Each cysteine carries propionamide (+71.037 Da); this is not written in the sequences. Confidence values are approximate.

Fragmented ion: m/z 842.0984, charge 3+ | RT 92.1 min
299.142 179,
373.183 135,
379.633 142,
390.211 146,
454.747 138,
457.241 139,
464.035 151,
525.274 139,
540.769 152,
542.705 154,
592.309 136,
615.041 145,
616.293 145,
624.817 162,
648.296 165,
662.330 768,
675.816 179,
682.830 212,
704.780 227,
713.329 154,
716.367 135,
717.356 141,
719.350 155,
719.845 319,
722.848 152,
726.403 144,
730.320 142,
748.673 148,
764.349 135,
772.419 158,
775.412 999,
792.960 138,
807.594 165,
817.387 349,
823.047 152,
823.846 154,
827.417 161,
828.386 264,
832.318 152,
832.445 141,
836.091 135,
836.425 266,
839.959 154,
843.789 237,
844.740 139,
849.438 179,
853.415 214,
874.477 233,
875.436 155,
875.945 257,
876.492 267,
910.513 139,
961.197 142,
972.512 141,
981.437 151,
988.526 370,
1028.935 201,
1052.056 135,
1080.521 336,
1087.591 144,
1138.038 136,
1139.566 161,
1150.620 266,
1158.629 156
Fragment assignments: 662.330 y5, 775.412 y6, 874.477 y7, 988.526 y8, 1087.591 y9, 1158.629 y10, 772.419 y14²⁺, 981.437 b9, 1080.521 b10, 540.769 b10²⁺, 719.350 b14²⁺, 875.436 b17²⁺, 299.142 b5-H2O²⁺, 817.387 b16-NH3²⁺, 836.091 precursor-H2O³⁺, 836.425 precursor-NH3³⁺, 875.945 b17²⁺ M+1
Suggested sequence: EKLEDPDPGVQSAAVNVICELAR (0.90)
Modified residues: only the fixed ones | Theoretical neutral mass: 2523.2639 Da | Intensity explained: 39% | Backbone bonds with an ion: 8 of 22 | Organism: Homo sapiens | Observed mass: 2523.273 Da

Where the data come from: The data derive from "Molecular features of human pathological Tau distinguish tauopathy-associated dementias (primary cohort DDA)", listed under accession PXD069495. The analysed material came from Homo sapiens. Sample conditions: material: cerebral cortex; clinical group: chronic traumatic encephalopathy; extract: sarkosyl-insoluble fraction. Protein cleavage by trypsin. Acquired on timsTOF Pro.